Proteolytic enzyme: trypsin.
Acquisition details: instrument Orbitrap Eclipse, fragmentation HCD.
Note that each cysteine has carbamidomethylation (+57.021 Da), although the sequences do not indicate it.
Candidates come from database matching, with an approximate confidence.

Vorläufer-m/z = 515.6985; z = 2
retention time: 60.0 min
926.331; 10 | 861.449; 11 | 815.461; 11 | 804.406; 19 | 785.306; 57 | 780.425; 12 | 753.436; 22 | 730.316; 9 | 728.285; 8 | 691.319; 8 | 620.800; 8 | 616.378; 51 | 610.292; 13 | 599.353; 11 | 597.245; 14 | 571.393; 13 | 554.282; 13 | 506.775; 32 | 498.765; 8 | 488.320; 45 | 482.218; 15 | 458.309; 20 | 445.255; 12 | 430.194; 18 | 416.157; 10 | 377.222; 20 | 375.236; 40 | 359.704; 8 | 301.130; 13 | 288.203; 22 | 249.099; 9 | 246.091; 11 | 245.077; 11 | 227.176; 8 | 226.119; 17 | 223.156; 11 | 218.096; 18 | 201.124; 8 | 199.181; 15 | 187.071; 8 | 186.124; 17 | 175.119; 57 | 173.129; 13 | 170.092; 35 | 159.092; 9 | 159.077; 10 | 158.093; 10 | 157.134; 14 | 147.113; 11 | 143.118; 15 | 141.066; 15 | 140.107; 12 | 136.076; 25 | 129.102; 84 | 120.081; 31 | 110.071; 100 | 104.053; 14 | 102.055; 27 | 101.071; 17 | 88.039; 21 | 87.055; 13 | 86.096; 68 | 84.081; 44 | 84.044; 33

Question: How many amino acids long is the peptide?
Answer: Peptide length = 8 residues.

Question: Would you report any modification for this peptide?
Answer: No, there is none to report.

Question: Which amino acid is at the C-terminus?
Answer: Arginine (R)

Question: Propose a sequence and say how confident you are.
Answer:
* NMGMDFCR (99%)

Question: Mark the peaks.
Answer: 785.306 y6, 175.119 y1, 120.081 immonium F, 88.039 immonium D, 218.096 a2, 482.218 y3, 597.245 y4, 104.053 immonium M, 87.055 a1, 246.091 b2, 158.093 y1-NH3, 728.285 y5
Probable co-eluting peptide: ADKDYHFKVDNDENEHQLSLR (5+, m/z 515.45): 187.071 b2, 288.203 y2, 375.236 y3, 430.194 b4, 488.320 y4, 616.378 y5, 730.316 b6, 753.436 y6